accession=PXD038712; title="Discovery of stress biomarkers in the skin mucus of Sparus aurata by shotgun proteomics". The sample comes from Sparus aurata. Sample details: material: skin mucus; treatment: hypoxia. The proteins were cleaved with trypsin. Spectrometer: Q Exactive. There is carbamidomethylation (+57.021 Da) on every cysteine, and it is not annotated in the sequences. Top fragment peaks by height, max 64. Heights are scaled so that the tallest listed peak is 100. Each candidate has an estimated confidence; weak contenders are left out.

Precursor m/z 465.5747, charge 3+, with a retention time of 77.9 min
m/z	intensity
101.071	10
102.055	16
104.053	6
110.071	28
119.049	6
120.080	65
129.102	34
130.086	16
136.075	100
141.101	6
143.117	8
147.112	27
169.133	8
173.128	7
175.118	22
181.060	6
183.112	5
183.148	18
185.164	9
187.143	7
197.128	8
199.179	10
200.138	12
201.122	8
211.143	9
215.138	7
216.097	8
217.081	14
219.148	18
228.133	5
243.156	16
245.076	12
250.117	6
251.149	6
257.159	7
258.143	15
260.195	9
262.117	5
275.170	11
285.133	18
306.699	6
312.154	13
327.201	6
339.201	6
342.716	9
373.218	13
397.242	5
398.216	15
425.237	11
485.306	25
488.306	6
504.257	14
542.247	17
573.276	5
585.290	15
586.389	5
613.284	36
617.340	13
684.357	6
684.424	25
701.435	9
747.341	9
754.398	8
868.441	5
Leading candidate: FHLYEGYPIQK
Est. probability: 0.99
Close rivals: none
Mods: none
Precursor mass error: -0.5 ppm
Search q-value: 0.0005
Neutral mass: 1393.702 Da
Order not fixed by the main ion series: F1-H2, Y4-G6, P8-I9
Marked peaks:
  101.071 Imm-Q
  102.055 Imm-E
  110.071 Imm-H
  120.080 Imm-F
  129.102 y1-18
  130.086 y1-17
  136.075 Imm-Y
  147.112 y1
  243.156 y4^2
  257.159 y2-18
  258.143 y2-17
  275.170 y2
  285.133 b2
  339.201 int PIQ
  398.216 b3
  485.306 y4
  747.341 b6
Probable second peptide in the scan: RCPGAAVPVDLLK/3 at m/z 465.93, with y2 260.195, y4 488.306, b5 542.247, b6 613.284, y6 684.424